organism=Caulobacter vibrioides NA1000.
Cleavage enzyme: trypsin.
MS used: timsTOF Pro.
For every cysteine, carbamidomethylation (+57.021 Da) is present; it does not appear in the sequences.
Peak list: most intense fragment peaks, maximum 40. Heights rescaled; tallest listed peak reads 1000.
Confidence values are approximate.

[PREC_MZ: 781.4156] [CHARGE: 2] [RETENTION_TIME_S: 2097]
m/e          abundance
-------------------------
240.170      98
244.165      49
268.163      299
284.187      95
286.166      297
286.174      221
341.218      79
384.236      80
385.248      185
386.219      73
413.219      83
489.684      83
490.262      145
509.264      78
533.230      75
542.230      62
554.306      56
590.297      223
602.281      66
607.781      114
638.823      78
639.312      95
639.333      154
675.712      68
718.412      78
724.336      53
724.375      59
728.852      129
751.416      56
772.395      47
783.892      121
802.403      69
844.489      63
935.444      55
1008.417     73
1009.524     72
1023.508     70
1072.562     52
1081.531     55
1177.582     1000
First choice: ITAVPGGEIYAVDTR [90%]
Chemical formula: C69H112N18O23
Theoretical neutral mass: 1560.8148 Da
Share of listed intensity explained: 44%
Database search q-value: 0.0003
Protein's organism: Caulobacter vibrioides
Neutral mass: 1560.817 Da
Stretches of unproven order: I1-A3, P5-G6, G7-I9, Y10-A11, V12-R15
Matched peaks:
m/z 490.26: y4
m/z 724.38: y6
m/z 1023.51: y9
m/z 1177.58: y11
m/z 638.82: y12^2+
m/z 286.17: b3
m/z 385.25: b4
m/z 1072.56: b11
m/z 268.16: b3-18
m/z 772.40: prec-18^2+